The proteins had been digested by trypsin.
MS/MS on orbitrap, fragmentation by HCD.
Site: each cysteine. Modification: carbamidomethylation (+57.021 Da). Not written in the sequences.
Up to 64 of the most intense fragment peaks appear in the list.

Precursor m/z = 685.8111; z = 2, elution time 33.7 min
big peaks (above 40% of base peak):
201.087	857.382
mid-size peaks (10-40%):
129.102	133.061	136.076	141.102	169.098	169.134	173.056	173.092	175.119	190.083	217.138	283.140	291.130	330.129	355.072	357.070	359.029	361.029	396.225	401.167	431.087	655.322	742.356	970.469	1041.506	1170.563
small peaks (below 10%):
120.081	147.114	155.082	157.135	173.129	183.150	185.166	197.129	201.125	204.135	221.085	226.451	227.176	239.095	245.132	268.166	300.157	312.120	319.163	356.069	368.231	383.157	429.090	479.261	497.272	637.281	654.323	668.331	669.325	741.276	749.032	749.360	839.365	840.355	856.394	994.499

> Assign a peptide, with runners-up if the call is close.
AEEAIN(deam)SGFFER
Conf.: 0.99
Could also be: none in contention

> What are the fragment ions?
120.081: immonium F, 173.092: a2, 175.119: y1, 201.087: b2, 300.157: internal AIN(deam), 312.120: b3-H2O, 330.129: b3, 383.157: b4-H2O, 401.167: b4, 655.322: y5, 742.356: y6, 839.365: y7-H2O, 840.355: y7-NH3, 857.382: y7, 970.469: y8, 1041.506: y9, 1170.563: y10

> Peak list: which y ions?
y1, y5, y6, y7, y8, y9 and y10.

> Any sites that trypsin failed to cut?
Zero missed sites.

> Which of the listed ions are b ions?
b2, b3 and b4.